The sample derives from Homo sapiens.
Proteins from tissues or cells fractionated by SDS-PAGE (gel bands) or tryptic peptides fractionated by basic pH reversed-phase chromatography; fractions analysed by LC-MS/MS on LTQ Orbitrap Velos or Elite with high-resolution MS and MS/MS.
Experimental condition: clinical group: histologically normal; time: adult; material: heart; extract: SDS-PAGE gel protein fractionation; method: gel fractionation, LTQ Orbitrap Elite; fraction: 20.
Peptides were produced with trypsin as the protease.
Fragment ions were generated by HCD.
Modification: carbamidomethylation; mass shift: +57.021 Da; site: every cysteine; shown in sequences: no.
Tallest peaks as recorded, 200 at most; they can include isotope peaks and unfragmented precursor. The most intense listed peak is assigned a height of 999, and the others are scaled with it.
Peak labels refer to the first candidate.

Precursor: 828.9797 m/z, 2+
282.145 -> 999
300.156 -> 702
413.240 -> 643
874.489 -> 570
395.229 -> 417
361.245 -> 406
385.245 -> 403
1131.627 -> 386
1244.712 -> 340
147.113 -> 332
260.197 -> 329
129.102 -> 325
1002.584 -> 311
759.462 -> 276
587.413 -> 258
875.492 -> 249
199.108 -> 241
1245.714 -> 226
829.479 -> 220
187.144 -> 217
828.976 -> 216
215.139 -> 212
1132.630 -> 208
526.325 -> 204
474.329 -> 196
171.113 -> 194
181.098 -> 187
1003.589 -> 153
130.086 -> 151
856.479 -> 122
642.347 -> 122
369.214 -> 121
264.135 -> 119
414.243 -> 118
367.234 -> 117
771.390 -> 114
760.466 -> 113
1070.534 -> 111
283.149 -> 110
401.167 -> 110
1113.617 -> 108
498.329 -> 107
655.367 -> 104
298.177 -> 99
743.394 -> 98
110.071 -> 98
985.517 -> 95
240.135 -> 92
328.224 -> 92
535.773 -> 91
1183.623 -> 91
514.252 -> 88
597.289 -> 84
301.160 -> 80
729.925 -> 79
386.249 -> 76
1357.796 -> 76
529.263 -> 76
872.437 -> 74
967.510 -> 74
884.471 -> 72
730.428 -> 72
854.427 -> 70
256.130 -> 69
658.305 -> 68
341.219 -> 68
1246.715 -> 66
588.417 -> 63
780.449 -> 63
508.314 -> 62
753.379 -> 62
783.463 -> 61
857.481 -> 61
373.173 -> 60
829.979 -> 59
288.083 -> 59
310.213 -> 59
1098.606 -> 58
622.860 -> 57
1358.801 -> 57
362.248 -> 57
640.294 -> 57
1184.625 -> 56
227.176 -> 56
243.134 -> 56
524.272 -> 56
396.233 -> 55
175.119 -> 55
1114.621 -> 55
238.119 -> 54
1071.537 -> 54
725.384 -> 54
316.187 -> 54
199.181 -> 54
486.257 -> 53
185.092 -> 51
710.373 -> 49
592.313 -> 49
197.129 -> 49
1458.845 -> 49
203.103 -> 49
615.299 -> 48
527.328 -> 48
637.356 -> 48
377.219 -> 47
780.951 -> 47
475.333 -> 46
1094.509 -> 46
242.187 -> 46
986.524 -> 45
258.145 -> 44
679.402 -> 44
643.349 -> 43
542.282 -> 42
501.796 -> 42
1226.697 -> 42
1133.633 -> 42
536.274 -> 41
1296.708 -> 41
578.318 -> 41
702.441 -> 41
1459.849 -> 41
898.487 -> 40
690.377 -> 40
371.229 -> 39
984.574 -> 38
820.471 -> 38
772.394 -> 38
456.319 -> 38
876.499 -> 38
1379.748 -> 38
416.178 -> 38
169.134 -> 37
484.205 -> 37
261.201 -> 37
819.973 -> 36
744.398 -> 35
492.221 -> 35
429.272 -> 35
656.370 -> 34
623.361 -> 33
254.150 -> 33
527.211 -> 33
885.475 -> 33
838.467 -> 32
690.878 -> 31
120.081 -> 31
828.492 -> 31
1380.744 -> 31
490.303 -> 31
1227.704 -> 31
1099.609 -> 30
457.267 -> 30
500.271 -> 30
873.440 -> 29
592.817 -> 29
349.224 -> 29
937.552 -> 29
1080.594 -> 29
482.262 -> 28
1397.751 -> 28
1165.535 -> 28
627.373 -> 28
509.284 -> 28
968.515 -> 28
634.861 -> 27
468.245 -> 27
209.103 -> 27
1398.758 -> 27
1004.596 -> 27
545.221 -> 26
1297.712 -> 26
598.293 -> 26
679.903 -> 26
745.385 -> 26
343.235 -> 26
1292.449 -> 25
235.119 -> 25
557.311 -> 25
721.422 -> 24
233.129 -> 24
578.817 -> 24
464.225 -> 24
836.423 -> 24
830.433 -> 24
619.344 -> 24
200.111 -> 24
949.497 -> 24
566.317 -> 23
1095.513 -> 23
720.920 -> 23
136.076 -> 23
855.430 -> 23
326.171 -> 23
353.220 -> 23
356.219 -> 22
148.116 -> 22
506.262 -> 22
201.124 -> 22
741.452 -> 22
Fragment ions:
147.113,y1
260.197,y2
361.245,y3
474.329,y4
587.413,y5
702.441,y6
759.462,y7
874.489,y8
1002.584,y9
501.796,y9(2+)
1131.627,y10
566.317,y10(2+)
1244.712,y11
622.860,y11(2+)
1357.796,y12
679.402,y12(2+)
1458.845,y13
729.925,y13(2+)
780.449,y14(2+)
199.108,b2
300.156,b3
413.240,b4
526.325,b5
655.367,b6
783.463,b7
898.487,b8
1070.534,b10
535.773,b10(2+)
1183.623,b11
592.313,b11(2+)
1296.708,b12
1397.751,b13
129.102,y1-H2O
130.086,y1-NH3
242.187,y2-H2O
343.235,y3-H2O
456.319,y4-H2O
741.452,y7-H2O
371.229,y7-H2O(2+)
856.479,y8-H2O
984.574,y9-H2O
1113.617,y10-H2O
557.311,y10-H2O(2+)
1226.697,y11-H2O
720.920,y13-H2O(2+)
181.098,b2-H2O
282.145,b3-H2O
395.229,b4-H2O
508.314,b5-H2O
637.356,b6-H2O
1379.748,b13-H2O
690.377,b13-H2O(2+)
171.113,a2
385.245,a4
498.329,a5
627.373,a6
819.973,precursor-H2O(2+)
828.976,precursor(2+)
185.092,int(TT-H2O)
187.144,int(TI-CO)
197.129,int(TI-H2O)
199.181,int(II-CO)
203.103,int(TT)
215.139,int(TI)
227.176,int(II)
240.135,int(EK-H2O)
243.134,int(IE)
258.145,int(EK)
288.083,int(N(deam)GD)
298.177,int(TTI-H2O)
310.213,int(TII-H2O)
316.187,int(TTI)
328.224,int(TII)
356.219,int(IIE)
373.173,int(EKN(deam))
401.167,int(N(deam)GDI)
416.178,int(KN(deam)GD)
429.272,int(TTII)
457.267,int(TIIE)
486.257,int(IEKN(deam))
148.116,y1 iso1
200.111,b2 iso1
261.201,y2 iso1
283.149,b3-H2O iso1
301.160,b3 iso1
362.248,y3 iso1
386.249,a4 iso1
396.233,b4-H2O iso1
414.243,b4 iso1
475.333,y4 iso1
527.328,b5 iso1
536.274,b10(2+) iso1
588.417,y5 iso1
592.817,b11(2+) iso1
623.361,y11(2+) iso1
656.370,b6 iso1
679.903,y12(2+) iso1
690.878,b13-H2O(2+) iso1
721.422,y13-H2O(2+) iso1
730.428,y13(2+) iso1
760.466,y7 iso1
780.951,y14(2+) iso1
820.471,precursor-H2O(2+) iso1
829.479,precursor(2+) iso1
829.979,precursor(2+) iso2
857.481,y8-H2O iso1
875.492,y8 iso1
876.499,y8 iso2
1003.589,y9 iso1
1004.596,y9 iso2
1071.537,b10 iso1
1114.621,y10-H2O iso1
1132.630,y10 iso1
1133.633,y10 iso2
1184.625,b11 iso1
1227.704,y11-H2O iso1
1245.714,y11 iso1
1246.715,y11 iso2
1297.712,b12 iso1
1358.801,y12 iso1
1380.744,b13-H2O iso1
1398.758,b13 iso1
1459.849,y13 iso1
Sequences that fit:
1. PTTIIEKN(deam)GDILTLK [0.99]
Molecular formula: C74H129N17O25
Calculated mass: 1655.9346 Da
Matched intensity: 80%
Bond coverage: 14 of 14
Species: Homo sapiens
Precursor neutral mass: 1655.945 Da
Residues the ladder does not order: none